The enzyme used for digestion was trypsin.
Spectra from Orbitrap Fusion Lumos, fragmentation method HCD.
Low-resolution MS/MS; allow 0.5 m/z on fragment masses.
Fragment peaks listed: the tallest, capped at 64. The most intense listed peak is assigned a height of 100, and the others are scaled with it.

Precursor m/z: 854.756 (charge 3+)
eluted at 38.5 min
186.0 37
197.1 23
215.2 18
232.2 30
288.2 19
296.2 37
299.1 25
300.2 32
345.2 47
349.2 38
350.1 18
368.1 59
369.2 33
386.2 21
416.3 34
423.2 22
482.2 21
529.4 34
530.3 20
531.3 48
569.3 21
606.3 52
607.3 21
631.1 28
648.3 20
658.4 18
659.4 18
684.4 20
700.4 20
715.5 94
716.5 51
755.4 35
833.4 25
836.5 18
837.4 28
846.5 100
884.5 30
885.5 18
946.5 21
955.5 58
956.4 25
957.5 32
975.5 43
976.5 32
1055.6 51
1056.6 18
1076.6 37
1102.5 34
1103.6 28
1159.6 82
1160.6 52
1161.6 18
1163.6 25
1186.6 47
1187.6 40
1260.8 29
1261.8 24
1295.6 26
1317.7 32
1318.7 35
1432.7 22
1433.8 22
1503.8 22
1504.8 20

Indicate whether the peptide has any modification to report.
None.

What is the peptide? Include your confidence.
GQYVQAGEIIADGPSTEMGELALGR
Est. probability: 0.99

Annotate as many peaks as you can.
846.5 y8
715.5 y7
716.5 y7 iso1
345.2 y3
975.5 y9
349.2 b3
186.0 b2
1076.6 y10
529.4 y5
416.3 y4
976.5 y9 iso1
1317.7 y13
232.2 y2
1260.8 y12
631.1 y12++
833.4 b8
1163.6 y11
1261.8 y12 iso1
1433.8 y14 iso1
1503.8 y15
1432.7 y14
946.5 b9
1504.8 y15 iso1
700.4 b14++
658.4 y6
215.2 y2-NH3

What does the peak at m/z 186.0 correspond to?
m/z 186.0 is assigned as b2, that is, the first 2 residues (GQ), charge 1+.

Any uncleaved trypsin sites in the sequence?
Zero missed sites.

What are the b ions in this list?
b2, b3, b8, b9 and b14.